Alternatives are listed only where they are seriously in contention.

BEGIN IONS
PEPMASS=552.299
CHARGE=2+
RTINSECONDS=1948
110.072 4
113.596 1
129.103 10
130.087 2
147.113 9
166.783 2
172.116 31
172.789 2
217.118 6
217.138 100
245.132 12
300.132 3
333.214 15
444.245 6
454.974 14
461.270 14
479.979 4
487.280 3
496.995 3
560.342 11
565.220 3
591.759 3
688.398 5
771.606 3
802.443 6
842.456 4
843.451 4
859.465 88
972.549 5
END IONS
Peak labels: y_1 +K (147.11), y_3 +SV (333.21), y_4 +Q (461.27), y_5 +V (560.34), y_6 +Q (688.40), y_7 +N (802.44), y_8 +G (859.47), y_9 +I (972.55), b_2 +MI (245.13), y_1-H2O (129.10), y_1-NH3 (130.09), y_4-NH3 (444.25), a_2 (217.14), internal-GNQ (300.13)
Interpretation: MIGNQVQSVK
Chance of being right: 0.99
Other possibilities: n/a
Calculated monoisotopic mass: 1102.5805 Da; Bond coverage: 8 of 9; Species: Homo sapiens; Observed mass: 1102.583 Da

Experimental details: Species of origin: Homo sapiens. Method used for fragmentation: HCD.